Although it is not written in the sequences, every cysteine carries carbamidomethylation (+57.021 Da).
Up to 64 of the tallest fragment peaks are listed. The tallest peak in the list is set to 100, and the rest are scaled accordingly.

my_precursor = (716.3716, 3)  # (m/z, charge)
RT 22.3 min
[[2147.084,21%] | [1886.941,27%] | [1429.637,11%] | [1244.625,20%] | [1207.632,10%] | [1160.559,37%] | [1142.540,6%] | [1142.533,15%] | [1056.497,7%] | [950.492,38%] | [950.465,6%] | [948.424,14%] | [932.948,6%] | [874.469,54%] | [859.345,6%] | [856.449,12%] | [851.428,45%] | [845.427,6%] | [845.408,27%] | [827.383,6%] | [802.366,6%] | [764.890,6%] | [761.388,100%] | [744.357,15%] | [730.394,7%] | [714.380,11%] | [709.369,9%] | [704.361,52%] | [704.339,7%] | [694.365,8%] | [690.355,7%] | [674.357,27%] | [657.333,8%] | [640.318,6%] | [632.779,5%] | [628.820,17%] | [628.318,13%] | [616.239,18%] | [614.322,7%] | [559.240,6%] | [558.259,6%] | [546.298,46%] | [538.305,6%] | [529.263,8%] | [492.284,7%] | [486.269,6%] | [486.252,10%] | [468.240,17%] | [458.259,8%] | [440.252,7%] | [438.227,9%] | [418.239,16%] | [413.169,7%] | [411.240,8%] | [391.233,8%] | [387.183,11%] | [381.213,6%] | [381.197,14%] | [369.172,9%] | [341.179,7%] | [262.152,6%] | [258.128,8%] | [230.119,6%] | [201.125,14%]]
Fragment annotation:
m/z 262.152: y2 +SR
m/z 418.239: y4 +GV
m/z 546.298: y5 +Q
m/z 674.357: y6 +Q
m/z 761.388: y7 +S
m/z 381.197: y7 2+
m/z 874.469: y8 +L
m/z 709.369: y13 2+
m/z 730.394: b7
m/z 845.408: b8 +D
m/z 1160.559: b11 +VES
m/z 529.263: y5-NH3
m/z 657.333: y6-NH3
m/z 744.357: y7-NH3
m/z 856.449: y8-H2O
m/z 764.890: y14-NH3 2+
m/z 438.227: b5-NH3
m/z 1056.497: b10-NH3
m/z 1142.540: b11-H2O
Call: VLAGNFQDVESILSQQGVSR (confidence 90%)
Mods: none; Chemical formula: C92H151N27O32; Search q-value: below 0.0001; Source protein: Ribosomal RNA small subunit methyltransferase H (rsmH, B2UPL0); Residues: 286-305; Species: Akkermansia muciniphila; Order not fixed by the main ion series: V1-Q7, V9-S11, G17-V18, S19-R20

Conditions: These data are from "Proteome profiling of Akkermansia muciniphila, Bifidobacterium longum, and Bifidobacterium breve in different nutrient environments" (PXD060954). Origin (species): Akkermansia muciniphila ATCC BAA-835. Sample details: strain: ATCC BAA-835; treatment: monoculture; medium: BHI base medium; material: cell pellet; time: 24 h. Cleaved with trypsin. The peptides were measured on timsTOF Pro.